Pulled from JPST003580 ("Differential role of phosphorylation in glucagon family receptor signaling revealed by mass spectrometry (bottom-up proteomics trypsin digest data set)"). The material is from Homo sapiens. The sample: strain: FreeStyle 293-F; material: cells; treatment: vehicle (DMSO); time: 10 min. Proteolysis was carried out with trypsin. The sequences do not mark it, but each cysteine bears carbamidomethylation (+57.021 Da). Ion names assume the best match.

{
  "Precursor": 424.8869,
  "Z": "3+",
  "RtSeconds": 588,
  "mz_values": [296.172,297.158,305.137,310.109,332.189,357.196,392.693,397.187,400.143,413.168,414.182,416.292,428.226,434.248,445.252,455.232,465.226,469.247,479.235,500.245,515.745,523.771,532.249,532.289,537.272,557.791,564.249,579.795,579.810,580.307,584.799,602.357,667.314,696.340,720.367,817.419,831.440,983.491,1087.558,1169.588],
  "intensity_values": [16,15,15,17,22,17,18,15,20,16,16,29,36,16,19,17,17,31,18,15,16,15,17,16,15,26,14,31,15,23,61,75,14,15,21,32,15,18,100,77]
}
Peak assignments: y4 (445.252), y5 (532.289), y7 (720.367), y8 (817.419), y10 (1087.558), y11(2+) (579.795), y4-NH3 (428.226)
Possible identities:
* NANRPSTSQAAR | confident, 99%
Modifications: none
Calculated mass: 1271.6331 Da
Precursor mass error: +4.6 ppm
Matched intensity: 25%
Backbone bonds with an ion: 6 of 11
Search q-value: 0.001
Source protein: RPA-related protein RADX (RADX, Q6NSI4)
Organism: Homo sapiens
Precursor neutral mass: 1271.639 Da
Residues whose order the peaks leave open: N3-R4, S6-T7, Q9-R12